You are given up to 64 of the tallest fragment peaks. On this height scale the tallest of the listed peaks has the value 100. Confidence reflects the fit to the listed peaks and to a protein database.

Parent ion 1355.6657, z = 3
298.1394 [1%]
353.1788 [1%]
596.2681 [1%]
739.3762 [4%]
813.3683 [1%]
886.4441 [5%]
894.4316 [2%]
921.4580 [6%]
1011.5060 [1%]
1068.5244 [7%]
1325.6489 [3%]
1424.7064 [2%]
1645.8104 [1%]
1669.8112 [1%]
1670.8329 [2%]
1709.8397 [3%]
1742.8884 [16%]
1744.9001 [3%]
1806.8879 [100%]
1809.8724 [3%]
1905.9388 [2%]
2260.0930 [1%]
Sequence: GSTPEAAAQVVQWVSFADSDIVPPASTWVFPTLGIM[Oxidation]HH (uncertain)
Neutral mass: 4063.975 Da
Assignments:
* 1806.8879 = y16
* 1742.8884 = y16-CH4SO
* 1068.5244 = y9
* 921.4580 = y8
* 1709.8397 = y15
* 1325.6489 = b13
* 1424.7064 = b14
* 1905.9388 = y17
* 894.4316 = b10-H2O
* 596.2681 = b7-H2O
* 353.1788 = internal PPAS
* 1011.5060 = b11
* 298.1394 = internal PEA
* 813.3683 = b9

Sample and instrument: organism=Homo sapiens. The sample: strain: HCT116; material: cells; treatment: doxorubicin and biotin; dose: doxorubicin 1 µM; biotin 50 µM; time: 24 h; medium: McCoy's 5A with dialyzed FBS; extract: streptavidin enrichment of biotinylated proteins. Cleaved with trypsin. Which instrument? Q Exactive. Fragment peaks have been charge-reduced to 1+ wherever their charge could be determined.